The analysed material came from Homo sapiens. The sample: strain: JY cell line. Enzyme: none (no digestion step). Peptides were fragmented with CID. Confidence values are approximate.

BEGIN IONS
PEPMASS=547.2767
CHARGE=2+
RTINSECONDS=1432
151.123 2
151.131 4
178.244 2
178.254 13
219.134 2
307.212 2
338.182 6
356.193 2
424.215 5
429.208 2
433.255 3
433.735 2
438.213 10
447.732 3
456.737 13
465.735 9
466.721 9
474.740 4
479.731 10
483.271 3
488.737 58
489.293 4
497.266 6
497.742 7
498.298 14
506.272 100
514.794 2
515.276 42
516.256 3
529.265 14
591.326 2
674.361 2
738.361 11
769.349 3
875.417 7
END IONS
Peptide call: RLYTGM[Oxidation]HTV
Est. probability: 0.99
Modified residues: oxidation on M6
Molecular formula: C47H76N14O14S
Precursor error: +0.2 ppm
Share of listed intensity explained: 41%
Protein: Sphingosine-1-phosphate phosphatase 2 (SGPP2, Q8IWX5)
Protein's organism: Homo sapiens
Neutral mass: 1092.539 Da
Order taken from the database: R1-Y3, T4-G5
Peak annotations: 219.134 -> y2; 338.182 -> y3-18; 356.193 -> y3; 429.208 -> b7-18(2+); 433.255 -> b3; 438.213 -> b7(2+); 479.731 -> b8-18(2+); 488.737 -> b8(2+); 515.276 -> p-64(2+); 591.326 -> b5; 674.361 -> b6-64; 738.361 -> b6; 875.417 -> b7